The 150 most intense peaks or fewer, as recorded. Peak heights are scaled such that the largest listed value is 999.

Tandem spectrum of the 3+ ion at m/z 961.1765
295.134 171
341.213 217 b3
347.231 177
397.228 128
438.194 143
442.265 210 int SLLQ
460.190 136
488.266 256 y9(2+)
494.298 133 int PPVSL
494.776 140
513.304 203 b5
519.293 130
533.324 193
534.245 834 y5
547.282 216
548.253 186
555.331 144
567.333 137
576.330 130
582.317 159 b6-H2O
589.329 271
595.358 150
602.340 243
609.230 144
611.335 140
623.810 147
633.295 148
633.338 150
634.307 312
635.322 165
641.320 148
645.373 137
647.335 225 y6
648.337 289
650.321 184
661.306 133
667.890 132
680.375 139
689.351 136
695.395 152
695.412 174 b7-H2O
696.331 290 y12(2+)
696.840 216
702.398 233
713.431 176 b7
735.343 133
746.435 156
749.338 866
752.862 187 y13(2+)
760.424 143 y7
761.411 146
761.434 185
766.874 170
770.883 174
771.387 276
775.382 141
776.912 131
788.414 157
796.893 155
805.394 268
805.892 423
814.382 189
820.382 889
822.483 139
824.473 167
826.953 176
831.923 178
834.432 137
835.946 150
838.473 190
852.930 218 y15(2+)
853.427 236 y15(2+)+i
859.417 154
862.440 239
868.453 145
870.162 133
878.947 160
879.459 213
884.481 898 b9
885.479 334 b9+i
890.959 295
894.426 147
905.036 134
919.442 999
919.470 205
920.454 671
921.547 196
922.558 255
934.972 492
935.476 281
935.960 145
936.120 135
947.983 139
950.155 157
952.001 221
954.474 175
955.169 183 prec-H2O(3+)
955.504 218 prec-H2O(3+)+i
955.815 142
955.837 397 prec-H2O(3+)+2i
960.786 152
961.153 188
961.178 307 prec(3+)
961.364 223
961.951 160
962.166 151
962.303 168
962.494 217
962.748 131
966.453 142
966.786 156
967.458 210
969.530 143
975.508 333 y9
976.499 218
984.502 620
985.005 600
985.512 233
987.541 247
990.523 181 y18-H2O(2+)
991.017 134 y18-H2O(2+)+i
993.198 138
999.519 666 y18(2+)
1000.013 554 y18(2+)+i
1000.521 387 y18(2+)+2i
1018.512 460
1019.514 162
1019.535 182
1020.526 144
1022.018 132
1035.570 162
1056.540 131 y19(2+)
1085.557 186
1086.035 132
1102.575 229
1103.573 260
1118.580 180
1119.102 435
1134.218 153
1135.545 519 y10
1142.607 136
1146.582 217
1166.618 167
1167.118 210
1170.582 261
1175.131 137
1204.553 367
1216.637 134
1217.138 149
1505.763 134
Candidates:
#1 VQLATSIGNPPVSLLQQC[Carbamidomethyl]TNILSQGDK, highly likely
Precursor error: +2.1 ppm | Backbone bonds with an ion: 13 of 26 | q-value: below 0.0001 | Taxon: Homo sapiens | Measured neutral mass: 2880.508 Da
Probably mixed in: RPLIDQVVQTALSETQDPEEVSVTVK/3 at m/z 961.17, with y3 347.231, b5 595.358, y7 761.434, b7 822.483, b8 921.547

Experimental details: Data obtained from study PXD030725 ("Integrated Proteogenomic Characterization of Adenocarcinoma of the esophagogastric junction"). The sample was obtained from Homo sapiens. The protein sample was treated with trypsin for digestion. Spectra were acquired on autoflex.